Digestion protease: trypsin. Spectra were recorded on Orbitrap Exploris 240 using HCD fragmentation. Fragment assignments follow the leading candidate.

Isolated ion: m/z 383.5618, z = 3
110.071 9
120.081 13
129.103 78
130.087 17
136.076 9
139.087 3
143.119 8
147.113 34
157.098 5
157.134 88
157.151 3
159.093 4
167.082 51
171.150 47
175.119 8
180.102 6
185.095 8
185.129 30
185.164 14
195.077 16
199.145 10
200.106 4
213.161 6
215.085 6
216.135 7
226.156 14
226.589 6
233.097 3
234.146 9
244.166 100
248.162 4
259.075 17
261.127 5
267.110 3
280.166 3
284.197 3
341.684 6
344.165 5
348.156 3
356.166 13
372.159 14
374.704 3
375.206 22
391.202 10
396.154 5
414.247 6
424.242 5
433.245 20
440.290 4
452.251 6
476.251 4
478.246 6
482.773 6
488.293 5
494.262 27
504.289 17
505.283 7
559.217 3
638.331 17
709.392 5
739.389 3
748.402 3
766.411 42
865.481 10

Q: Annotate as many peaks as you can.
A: 147.113 = y1, 234.146 = y2, 494.262 = y4, 709.392 = y6, 766.411 = y7, 865.481 = y8, 433.245 = y8^2, 185.129 = b2, 284.197 = b3, 440.290 = b5, 129.103 = y1-H2O, 130.087 = y1-NH3, 216.135 = y2-H2O, 476.251 = y4-H2O, 748.402 = y7-H2O, 374.704 = y7-H2O^2, 424.242 = y8-H2O^2, 157.134 = a2, 348.156 = int(PYS), 136.076 = imm Y

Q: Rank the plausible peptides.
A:
#1 ALVVGSKPYSK 99%